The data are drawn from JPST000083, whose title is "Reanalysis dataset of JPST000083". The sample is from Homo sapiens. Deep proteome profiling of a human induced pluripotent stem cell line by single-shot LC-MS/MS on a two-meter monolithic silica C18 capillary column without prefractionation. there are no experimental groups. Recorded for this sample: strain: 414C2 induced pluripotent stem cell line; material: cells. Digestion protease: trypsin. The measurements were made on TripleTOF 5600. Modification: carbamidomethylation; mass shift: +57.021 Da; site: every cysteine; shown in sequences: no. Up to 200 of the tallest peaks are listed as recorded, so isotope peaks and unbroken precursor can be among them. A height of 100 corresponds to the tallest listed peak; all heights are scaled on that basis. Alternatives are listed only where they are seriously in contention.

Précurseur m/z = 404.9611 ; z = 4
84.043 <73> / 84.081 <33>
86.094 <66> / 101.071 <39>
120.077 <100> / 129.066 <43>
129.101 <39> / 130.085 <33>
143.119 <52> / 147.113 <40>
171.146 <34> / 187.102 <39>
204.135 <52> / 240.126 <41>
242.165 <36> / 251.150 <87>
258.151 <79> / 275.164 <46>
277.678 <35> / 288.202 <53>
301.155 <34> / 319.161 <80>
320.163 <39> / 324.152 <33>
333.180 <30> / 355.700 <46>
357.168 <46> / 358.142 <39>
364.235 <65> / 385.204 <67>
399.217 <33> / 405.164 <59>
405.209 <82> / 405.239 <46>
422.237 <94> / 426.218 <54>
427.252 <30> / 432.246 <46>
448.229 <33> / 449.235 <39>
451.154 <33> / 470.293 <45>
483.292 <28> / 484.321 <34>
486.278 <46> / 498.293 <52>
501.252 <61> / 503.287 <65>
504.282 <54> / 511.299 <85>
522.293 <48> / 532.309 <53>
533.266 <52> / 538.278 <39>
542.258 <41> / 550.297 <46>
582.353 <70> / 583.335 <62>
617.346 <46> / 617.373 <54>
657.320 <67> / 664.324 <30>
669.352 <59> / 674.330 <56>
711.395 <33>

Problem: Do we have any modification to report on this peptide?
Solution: No modification to report.

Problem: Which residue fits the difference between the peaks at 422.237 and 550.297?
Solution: The match is glutamine (Q): gap 128.060, residue mass 128.059.

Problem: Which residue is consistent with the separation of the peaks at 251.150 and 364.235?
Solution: It works out to 113.085, which fits leucine or isoleucine (L/I) (residue mass 113.084).

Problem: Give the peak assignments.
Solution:
147.11: y(1)
422.24: y(3)
550.30: y(4)
251.15: b(2)
364.24: b(3)
511.30: b(4)
355.70: b(6)^2
129.10: y(1)-18
130.09: y(1)-17
533.27: y(4)-17
84.04: imm. Q-17
84.08: imm. K-17
86.09: imm. L/I
101.07: imm. Q

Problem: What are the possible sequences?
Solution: IHIFAQQNDQFQK, firm, 99%

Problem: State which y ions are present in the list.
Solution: y1, y3 and y4.